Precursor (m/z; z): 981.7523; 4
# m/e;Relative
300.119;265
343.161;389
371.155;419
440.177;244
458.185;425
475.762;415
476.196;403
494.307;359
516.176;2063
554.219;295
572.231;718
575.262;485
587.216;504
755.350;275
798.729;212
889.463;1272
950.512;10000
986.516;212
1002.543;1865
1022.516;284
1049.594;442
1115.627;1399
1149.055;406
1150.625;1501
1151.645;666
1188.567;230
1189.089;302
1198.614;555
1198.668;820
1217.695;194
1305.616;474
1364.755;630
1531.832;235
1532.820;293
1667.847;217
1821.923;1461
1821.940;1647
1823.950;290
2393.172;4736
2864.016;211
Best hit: ASTTDVSKVILTVTDPSADSNPGSTDTITVPAFQMTKK - highly likely, 90%
Formula: C168H279N43O62S
Monoisotopic mass: 3922.9721 Da
Share of listed intensity explained: 76%
Protein match: Uncharacterized protein (NVIE_016740, A0A060HS03)
Observed mass: 3922.980 Da
Interpreted peaks:
ion	m/z
DPS internal	300.12
b4-H2O	343.16
DPSA internal	371.16
b5-H2O	458.19
y8^2	475.76
b5	476.20
PSADSN internal	572.23
b6	575.26
b9	889.46
y8	950.51
b10	1002.54
y9	1049.59
b11	1115.63
y10	1150.63
y23-NH3^2	1188.57
b12-H2O	1198.67
y12	1364.76
b15	1531.83
y15	1667.85
y17	1821.94
y35-H2O^2	1823.95
y23	2393.17

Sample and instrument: The sample was sourced from Nitrososphaera viennensis EN76. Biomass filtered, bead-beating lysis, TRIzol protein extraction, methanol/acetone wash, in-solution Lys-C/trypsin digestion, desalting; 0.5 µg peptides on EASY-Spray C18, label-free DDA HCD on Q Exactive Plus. The sample: strain: EN76; material: cells; treatment: copper limitation (TETA chelator); time: 13 days; extract: TRIzol protein extract. Proteins were subjected to digestion with trypsin. The measurements were made on Q Exactive Plus. Peaks come from MaxQuant's processed lists, in which most multiply charged fragments are given as 1+.